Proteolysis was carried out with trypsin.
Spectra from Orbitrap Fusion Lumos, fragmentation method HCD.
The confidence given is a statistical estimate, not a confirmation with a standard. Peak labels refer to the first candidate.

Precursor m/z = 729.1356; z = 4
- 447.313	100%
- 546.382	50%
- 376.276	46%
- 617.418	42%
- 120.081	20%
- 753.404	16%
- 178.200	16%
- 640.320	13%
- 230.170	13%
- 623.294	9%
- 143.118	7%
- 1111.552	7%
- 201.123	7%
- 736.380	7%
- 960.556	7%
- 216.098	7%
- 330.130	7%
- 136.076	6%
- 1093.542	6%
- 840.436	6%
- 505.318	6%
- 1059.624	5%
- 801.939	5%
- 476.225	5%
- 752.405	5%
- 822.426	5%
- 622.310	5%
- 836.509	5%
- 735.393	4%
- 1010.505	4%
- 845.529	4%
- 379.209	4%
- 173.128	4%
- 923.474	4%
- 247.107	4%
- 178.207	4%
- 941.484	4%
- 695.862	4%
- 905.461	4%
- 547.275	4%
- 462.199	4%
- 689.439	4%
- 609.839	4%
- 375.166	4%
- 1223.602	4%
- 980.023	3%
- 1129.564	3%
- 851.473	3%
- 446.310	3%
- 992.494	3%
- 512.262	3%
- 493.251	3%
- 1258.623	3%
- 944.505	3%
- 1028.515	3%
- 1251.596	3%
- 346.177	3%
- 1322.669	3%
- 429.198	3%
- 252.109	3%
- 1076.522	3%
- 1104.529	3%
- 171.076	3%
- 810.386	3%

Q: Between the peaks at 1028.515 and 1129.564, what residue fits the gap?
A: Gap 101.049: threonine (T), residue mass 101.048.

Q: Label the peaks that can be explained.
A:
  376.28 y1+
  447.31 y2+
  546.38 y3+
  617.42 y4+
  845.53 y6+
  960.56 y7+
  1059.62 y8+
  379.21 b3+
  493.25 b4+
  640.32 b5+
  753.40 b6+
  840.44 b7+
  941.48 b8+
  1028.52 b9+
  1129.56 b10+
  476.23 b4-NH3+
  622.31 b5-H2O+
  623.29 b5-NH3+
  735.39 b6-H2O+
  736.38 b6-NH3+
  822.43 b7-H2O+
  923.47 b8-H2O+
  1010.51 b9-H2O+
  1111.55 b10-H2O+
  1258.62 b11-H2O+
  173.13 internal-IS-CO
  201.12 internal-IS
  216.10 internal-SQ
  252.11 internal-HN
  330.13 internal-VDD
  429.20 internal-VVDD
  512.26 internal-IHNF
  120.08 F immonium
  136.08 Y immonium
  230.17 tag ion

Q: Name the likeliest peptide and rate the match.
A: QIHNFISTSTFSQYTVVDDIAVAK[+229.1629] 99%

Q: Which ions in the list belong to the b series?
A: b3, b4, b5, b6, b7, b8, b9 and b10.

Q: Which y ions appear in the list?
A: y1, y2, y3, y4, y6, y7 and y8.